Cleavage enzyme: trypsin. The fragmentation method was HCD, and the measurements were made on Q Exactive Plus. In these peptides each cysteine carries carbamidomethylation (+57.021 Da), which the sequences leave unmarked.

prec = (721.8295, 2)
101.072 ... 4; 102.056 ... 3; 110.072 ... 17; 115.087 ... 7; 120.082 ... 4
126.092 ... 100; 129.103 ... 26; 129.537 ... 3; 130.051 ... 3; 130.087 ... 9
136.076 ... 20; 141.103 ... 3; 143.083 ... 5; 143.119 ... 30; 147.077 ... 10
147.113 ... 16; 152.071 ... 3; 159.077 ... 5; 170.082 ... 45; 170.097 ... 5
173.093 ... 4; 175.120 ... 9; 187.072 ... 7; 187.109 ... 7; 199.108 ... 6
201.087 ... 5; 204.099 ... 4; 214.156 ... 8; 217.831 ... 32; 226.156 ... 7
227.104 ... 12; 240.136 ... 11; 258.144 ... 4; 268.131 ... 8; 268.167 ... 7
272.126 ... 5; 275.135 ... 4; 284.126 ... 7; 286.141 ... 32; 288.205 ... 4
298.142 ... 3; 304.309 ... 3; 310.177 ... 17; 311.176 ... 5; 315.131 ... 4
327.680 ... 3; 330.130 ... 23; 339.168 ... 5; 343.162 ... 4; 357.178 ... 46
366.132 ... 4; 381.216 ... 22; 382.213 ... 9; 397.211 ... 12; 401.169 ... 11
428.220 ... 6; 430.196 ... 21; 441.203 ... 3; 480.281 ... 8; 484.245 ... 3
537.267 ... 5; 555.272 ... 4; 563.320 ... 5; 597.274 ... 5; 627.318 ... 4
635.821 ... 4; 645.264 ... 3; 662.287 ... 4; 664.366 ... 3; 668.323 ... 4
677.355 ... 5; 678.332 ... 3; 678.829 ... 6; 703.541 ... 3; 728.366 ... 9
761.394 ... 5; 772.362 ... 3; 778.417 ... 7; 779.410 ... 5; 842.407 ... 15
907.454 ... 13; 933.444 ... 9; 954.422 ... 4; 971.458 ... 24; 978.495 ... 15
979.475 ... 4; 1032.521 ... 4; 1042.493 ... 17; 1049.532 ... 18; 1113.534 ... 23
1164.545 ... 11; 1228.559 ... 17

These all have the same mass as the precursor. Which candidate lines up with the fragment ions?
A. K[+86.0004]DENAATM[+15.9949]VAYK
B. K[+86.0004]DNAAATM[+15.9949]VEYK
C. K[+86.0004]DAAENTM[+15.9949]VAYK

Answer: C
b and y ions that find a matching peak: 9 for A, 5 for B and 13 for C.

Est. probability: 99%
Marked peaks:
- 147.113: y1
- 310.177: y2
- 381.216: y3
- 480.281: y4
- 627.318: y5
- 728.366: y6
- 842.407: y7
- 971.458: y8
- 1042.493: y9
- 1113.534: y10
- 1228.559: y11
- 330.130: b2
- 401.169: b3
- 129.103: y1-H2O
- 130.087: y1-NH3
- 563.320: y5-CH4SO
- 664.366: y6-CH4SO
- 778.417: y7-CH4SO
- 907.454: y8-CH4SO
- 954.422: y8-NH3
- 978.495: y9-CH4SO
- 1049.532: y10-CH4SO
- 1164.545: y11-CH4SO
- 187.109: a1
- 272.126: int. AAE
- 315.131: int. AEN
- 102.056: E immonium
- 136.076: Y immonium
- 311.176: y2 13C
- 382.213: y3 13C
- 779.410: y7-CH4SO 13C